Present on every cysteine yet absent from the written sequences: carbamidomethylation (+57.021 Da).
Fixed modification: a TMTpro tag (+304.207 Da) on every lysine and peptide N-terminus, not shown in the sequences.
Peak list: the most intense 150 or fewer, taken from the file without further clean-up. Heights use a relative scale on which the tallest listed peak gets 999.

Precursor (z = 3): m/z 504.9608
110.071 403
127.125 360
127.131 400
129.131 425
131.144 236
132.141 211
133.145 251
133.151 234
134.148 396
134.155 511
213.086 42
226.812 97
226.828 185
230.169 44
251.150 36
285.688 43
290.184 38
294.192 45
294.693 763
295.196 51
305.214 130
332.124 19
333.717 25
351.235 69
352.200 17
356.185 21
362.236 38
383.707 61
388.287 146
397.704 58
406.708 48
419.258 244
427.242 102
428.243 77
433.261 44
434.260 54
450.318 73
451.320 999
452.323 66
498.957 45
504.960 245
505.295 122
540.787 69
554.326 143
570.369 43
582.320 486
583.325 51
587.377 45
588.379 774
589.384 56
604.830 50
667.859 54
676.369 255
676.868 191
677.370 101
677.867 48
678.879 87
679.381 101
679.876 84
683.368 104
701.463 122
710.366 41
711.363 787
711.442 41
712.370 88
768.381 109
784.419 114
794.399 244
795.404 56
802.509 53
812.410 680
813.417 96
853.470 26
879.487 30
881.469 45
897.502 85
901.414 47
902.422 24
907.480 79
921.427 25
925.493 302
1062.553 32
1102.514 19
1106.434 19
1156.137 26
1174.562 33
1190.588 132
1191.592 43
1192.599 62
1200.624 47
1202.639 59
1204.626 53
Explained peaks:
y1	451.32
y2	588.38
y2(2+)	294.69
y3	701.46
y3(2+)	351.24
y4	802.51
b1	362.24
b2	419.26
b3	582.32
b4	711.36
b5	812.41
b6	925.49
b7	1062.55
y2-H2O	570.37
b5-H2O	794.40
b6-H2O	907.48
a3	554.33
a4	683.37
a5	784.42
a6	897.50
prec-H2O(3+)	498.96
prec(3+)	504.96
LH internal	251.15
TLH internal	352.20
immonium H	110.07
tag ion	305.21
reporter	127.13
reporter	127.13
reporter	129.13
reporter	131.14
reporter	132.14
reporter	133.15
reporter	133.15
reporter	134.15
reporter	134.16
y2(2+)+i	295.20
y1+i	452.32
prec(3+)+i	505.30
b3+i	583.33
y2+i	589.38
b4+i	712.37
b5-H2O+i	795.40
b5+i	813.42
Call: GGYETLHK
Confidence: confident, 99%
Formula: C56[13C]14H111N13[15N]4O19; Bond coverage: 7 of 7; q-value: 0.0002; Protein's organism: Bdellovibrio bacteriovorus; Observed mass: 1511.861 Da; Residues the ladder does not order: none

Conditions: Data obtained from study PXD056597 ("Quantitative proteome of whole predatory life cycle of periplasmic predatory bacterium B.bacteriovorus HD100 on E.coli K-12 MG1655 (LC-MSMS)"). Sampled organism(s): Bdellovibrio bacteriovorus HD100. Recorded for this sample: strain: HD100 and K-12 MG1655; material: cell pellet; genotype: wild type; medium: Ca/HEPES buffer. Peptides were produced with trypsin as the protease. Run on Orbitrap Fusion Lumos.